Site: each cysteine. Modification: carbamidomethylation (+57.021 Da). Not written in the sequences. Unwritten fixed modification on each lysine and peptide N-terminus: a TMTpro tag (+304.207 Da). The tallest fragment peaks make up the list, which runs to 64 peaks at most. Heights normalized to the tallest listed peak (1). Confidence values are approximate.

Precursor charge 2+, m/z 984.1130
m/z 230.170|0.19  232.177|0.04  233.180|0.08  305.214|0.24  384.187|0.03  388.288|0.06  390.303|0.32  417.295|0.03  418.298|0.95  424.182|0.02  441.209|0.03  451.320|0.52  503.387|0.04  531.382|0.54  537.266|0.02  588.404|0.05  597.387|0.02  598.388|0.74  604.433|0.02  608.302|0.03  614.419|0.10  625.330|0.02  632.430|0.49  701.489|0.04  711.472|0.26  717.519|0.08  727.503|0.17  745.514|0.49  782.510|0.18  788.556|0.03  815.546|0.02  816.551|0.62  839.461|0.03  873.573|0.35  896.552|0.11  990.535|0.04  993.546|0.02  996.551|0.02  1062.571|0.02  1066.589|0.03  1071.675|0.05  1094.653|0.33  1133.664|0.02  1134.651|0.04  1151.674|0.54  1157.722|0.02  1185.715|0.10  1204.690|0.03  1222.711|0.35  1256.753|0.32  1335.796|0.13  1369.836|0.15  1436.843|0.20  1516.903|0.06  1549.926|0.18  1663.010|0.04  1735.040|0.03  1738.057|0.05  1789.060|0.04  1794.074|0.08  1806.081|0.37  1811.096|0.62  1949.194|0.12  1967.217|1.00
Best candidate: IITLAGPTNAIFK
Match confidence: 0.99
Modifications: only the fixed ones
Molecular formula: C80[13C]14H157N17[15N]4O23
Theoretical neutral mass: 1966.2112 Da
Error: +0.1 ppm
Bonds covered: 11 of 12
Protein: Poly(RC)-binding protein 2 isoform X18 (PCBP2, A0A9F2QW46)
Position in protein: 58-70
Protein's organism: Python bivittatus
Measured neutral mass: 1966.211 Da
Matched peaks: [(451.32, "y1"), (598.39, "y2"), (711.47, "y3"), (782.51, "y4"), (896.55, "y5"), (1094.65, "y7"), (1151.67, "y8"), (1222.71, "y9"), (1335.80, "y10"), (1436.84, "y11"), (1549.93, "y12"), (418.30, "b1"), (531.38, "b2"), (632.43, "b3"), (745.51, "b4"), (816.55, "b5"), (873.57, "b6"), (1071.68, "b8"), (1185.72, "b9"), (1256.75, "b10"), (1369.84, "b11"), (1516.90, "b12"), (1133.66, "y8-H2O"), (1134.65, "y8-NH3"), (1204.69, "y9-H2O"), (614.42, "b3-H2O"), (727.50, "b4-H2O"), (390.30, "a1"), (503.39, "a2"), (604.43, "a3"), (717.52, "a4"), (788.56, "a5"), (1157.72, "a9"), (1967.22, "precursor"), (384.19, "PTNA internal"), (305.21, "tag ion")]

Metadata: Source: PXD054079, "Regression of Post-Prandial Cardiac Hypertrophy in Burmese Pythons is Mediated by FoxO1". The sample comes from Python bivittatus. Experimental condition: material: heart ventricle tissue; mixed: pooled feeding timepoints (TMT multiplex). The enzyme used for digestion was trypsin. The instrument used was Q Exactive HF-X. Fragment peaks have been charge-reduced to 1+ wherever their charge could be determined.